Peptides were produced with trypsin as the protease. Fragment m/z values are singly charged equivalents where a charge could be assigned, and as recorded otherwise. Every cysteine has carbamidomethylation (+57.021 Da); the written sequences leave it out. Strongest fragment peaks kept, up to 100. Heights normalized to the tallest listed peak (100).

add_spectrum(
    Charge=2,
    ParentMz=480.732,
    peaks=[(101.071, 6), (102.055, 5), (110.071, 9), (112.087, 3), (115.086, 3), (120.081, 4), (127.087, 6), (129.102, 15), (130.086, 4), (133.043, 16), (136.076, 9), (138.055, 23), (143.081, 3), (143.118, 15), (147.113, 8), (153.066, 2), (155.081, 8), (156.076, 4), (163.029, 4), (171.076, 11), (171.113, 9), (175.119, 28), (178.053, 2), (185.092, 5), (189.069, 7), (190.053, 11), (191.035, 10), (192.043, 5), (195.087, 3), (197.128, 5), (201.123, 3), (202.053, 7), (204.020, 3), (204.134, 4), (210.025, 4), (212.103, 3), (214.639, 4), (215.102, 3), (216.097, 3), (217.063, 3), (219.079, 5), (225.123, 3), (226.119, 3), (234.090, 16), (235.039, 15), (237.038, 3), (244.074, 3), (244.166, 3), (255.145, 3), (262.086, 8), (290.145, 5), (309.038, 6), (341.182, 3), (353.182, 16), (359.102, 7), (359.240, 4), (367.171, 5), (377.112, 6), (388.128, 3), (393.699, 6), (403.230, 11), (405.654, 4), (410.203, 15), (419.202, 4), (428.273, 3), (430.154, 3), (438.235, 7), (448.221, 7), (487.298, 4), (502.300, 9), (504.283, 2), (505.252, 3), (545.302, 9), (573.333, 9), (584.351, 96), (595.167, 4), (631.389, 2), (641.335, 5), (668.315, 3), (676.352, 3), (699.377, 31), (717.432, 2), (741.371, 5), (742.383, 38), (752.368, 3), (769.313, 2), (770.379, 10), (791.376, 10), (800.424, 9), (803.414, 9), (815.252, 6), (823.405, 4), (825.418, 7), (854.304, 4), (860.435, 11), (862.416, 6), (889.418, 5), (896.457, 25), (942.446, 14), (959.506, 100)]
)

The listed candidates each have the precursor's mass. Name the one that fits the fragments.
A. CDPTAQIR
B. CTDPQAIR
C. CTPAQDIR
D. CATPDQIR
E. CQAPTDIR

B: CTDPQAIR. The matched b and y ions number 3 for A, 8 for B, 5 for C, 2 for D and 4 for E.

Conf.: 99%
Assignments: Imm-Q at 101.071, Imm-R-NH3 at 112.087, a1+ at 133.043, y1+ at 175.119, a2+ at 234.090, b2-H2O+ at 244.074, b2+ at 262.086, b3-H2O+ at 359.102, y3+ at 359.240, b3+ at 377.112, y4+ at 487.298, y5+ at 584.351, y6+ at 699.377, b7-NH3+ at 769.313, y7+ at 800.424